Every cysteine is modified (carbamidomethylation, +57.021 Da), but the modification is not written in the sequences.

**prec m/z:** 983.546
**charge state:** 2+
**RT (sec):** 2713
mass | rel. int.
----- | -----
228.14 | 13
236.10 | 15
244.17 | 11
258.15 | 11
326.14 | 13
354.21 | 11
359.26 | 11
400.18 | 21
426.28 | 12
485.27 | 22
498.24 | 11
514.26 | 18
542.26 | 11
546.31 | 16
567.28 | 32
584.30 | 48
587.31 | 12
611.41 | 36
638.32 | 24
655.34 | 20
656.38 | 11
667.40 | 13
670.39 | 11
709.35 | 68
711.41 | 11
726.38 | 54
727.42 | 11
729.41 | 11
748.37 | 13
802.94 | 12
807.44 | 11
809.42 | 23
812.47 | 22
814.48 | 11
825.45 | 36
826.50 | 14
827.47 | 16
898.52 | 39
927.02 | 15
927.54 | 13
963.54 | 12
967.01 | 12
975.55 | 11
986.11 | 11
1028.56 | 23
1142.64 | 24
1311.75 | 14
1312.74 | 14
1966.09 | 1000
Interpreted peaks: 244.17 -> y2 +PK, 1028.56 -> y9, 1311.75 -> y12 +AVL, 656.38 -> y12^2+, 727.42 -> y14^2+ +AA, 812.47 -> y16^2+ +GL, 228.14 -> b2 +NL, 400.18 -> b4 +DG, 584.30 -> b6 +LA, 655.34 -> b7 +A, 726.38 -> b8 +A, 825.45 -> b9 +V, 326.14 -> b3-NH3, 567.28 -> b6-NH3, 638.32 -> b7-NH3, 709.35 -> b8-NH3, 807.44 -> b9-H2O, 748.37 -> b15-NH3^2+, 1966.09 -> parent
Peptide matches:
* NLDGLAAAVLMASERPIPK (confidence 0.99)
Mods: none; Molecular formula: C86H148N24O26S; Calculated mass: 1965.0717 Da; Share of listed intensity explained: 76%; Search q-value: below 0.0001; Protein match: Phosphoenolpyruvate carboxylase (ppc, Q9A871); Taxon: Caulobacter vibrioides; Observed mass: 1965.077 Da; Residues whose order the peaks leave open: N1-L2, M11-I17, P18-K19

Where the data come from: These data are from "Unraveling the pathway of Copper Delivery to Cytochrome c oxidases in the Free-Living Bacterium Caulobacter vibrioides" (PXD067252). The material is from Caulobacter vibrioides NA1000. Sample conditions: strain: NA1000; material: whole cells. For digestion, trypsin was used. The mass spectrometer was timsTOF Pro.